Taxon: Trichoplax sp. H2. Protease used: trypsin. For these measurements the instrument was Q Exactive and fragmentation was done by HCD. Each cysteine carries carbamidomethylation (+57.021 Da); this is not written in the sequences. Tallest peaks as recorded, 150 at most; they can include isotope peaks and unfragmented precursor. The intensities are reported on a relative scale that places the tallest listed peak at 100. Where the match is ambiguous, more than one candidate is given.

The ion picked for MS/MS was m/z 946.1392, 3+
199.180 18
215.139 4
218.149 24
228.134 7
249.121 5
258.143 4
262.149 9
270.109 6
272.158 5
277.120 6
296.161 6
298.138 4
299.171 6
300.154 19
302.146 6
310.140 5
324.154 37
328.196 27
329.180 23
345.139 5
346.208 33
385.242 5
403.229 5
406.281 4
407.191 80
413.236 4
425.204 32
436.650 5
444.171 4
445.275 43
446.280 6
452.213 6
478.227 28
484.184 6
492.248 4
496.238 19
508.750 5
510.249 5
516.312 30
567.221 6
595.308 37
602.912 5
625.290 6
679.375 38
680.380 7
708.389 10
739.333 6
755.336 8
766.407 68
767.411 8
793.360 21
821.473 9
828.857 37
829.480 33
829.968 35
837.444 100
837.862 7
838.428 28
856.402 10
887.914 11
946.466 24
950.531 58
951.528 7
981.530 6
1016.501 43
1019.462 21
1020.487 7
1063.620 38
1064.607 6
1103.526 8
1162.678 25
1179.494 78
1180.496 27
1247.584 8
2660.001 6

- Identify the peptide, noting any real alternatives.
  EGIINDDVYCPPETAVLLASYAVQAK
Confidence in the match: near certain, 99%

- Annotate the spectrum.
  - y8, 837.444
- b10, 1179.494
- y7, 766.407
- y9, 950.531
- y4, 445.275
- y10, 1063.620
- y6, 679.375
- int(PPE), 324.154
- int(PPETAV), 595.308
- y3, 346.208
- int(PPET), 425.204
- y5, 516.312
- b10 M+1, 1180.496
- y3-H2O, 328.196
- y11, 1162.678
- y2, 218.149
- y3-NH3, 329.180
- b9, 1019.462
- int(PPETA), 496.238
- b3, 300.154
- b8, 856.402
- y7 M+1, 767.411
- y9 M+1, 951.528
- int(IN), 228.134
- y6 M+1, 680.380
- int(CPPE), 484.184
- int(AVQ), 299.171
- y4 M+1, 446.280
- b5-NH3, 510.249
- a4, 385.242
- a3, 272.158
- int(NDDV), 444.171
- b4, 413.236

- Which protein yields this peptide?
  FERM domain-containing protein (TRIADDRAFT_25177, B3RY21, Trichoplax adhaerens), residues 104 to 129.

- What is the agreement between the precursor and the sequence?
  The calculated m/z is 946.1406, so the error is -1.5 ppm.